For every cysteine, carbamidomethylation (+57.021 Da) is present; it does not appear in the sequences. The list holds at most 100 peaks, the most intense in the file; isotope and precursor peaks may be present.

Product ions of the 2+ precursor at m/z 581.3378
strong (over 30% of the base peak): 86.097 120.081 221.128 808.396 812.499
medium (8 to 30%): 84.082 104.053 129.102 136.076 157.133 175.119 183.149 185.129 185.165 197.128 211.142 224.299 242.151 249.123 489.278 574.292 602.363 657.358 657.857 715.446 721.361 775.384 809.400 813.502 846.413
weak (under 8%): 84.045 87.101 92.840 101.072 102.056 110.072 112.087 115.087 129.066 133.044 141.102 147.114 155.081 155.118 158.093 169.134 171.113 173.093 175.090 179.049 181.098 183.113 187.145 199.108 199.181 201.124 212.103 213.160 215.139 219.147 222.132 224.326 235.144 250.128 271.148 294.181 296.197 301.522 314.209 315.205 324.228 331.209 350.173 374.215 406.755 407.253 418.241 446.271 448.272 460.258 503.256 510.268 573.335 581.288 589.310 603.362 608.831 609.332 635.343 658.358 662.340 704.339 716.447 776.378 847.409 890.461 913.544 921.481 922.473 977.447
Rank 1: TFTPIIAGVSR
Conf.: 99%
Modified residues: none
Formula: C53H88N14O15
Share of listed intensity explained: 40%
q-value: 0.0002
Protein match: VTT domain-containing protein (OGH68_20375, A0ABY6I9B7)
Taxon: Streptomyces peucetius
Neutral mass: 1160.661 Da
Stretches of unproven order: T1-F2, G8-S10
What each peak is:
175.119 → y1
418.241 → y4
489.278 → y5
602.363 → y6
715.446 → y7
812.499 → y8
406.755 → y8^2
913.544 → y9
249.123 → b2
350.173 → b3
158.093 → y1-17
448.272 → y9-18^2
221.128 → a2
324.228 → int PII
86.097 → imm. L/I
112.087 → imm. R-17
120.081 → imm. F
87.101 → imm. L/I 13C
222.132 → a2 13C
250.128 → b2 13C
407.253 → y8^2 13C
603.362 → y6 13C
716.447 → y7 13C
813.502 → y8 13C
Looks chimeric with: GALLSFAEAQR (2+), giving b2 129.066, b3 242.151, y3 374.215, y4 503.256, y5 574.292, y6 721.361, y7 808.396, y8 921.481

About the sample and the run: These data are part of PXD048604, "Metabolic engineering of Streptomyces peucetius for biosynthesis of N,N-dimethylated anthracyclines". The specimen is from Streptomyces peucetius subsp. caesius. Proteolysis: trypsin. For these measurements the instrument was Q Exactive HF and fragmentation was done by HCD.